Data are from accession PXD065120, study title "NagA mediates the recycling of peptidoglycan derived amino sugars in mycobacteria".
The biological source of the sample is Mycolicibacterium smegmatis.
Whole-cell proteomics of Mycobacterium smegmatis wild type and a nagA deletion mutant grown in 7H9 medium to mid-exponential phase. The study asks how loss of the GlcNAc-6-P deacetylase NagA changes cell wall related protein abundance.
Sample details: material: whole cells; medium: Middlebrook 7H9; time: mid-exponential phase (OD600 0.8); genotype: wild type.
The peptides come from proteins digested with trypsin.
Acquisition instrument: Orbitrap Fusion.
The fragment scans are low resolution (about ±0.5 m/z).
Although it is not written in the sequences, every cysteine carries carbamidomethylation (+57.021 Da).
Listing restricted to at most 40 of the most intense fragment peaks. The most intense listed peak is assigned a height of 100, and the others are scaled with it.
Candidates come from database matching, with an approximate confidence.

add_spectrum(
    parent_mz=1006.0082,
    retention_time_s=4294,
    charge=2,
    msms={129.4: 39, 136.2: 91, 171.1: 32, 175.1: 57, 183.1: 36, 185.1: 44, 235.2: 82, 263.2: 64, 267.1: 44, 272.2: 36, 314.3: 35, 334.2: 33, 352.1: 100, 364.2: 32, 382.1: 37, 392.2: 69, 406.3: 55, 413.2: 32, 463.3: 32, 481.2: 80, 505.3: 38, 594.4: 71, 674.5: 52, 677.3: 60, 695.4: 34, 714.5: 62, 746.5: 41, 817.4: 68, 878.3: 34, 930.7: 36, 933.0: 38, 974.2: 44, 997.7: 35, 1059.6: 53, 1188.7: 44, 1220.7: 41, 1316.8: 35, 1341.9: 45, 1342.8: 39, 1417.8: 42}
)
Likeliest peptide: VDHELTQEEIAQLVGSSR (confidence 99%)
Mods: none
Elemental formula: C84H139N25O32
Calculated mass: 2010.0018 Da
Precursor mass error: +0.0 ppm
Bond coverage: 12 of 17
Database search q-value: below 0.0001
Protein: CRP-like cAMP-activated global transcriptional regulator (MSMEG_0539, A0QPW2)
Position in protein: 171-188
Assigned peaks:
* 175.1 = y1
* 334.2 = b3-H2O
* 352.1 = b3
* 406.3 = y4
* 463.3 = b4-H2O
* 481.2 = b4
* 505.3 = y5
* 594.4 = b5
* 677.3 = b6-H2O
* 695.4 = b6
* 746.5 = y7
* 817.4 = y8
* 930.7 = y9
* 1059.6 = y10
* 1188.7 = y11
* 1316.8 = y12
* 1417.8 = y13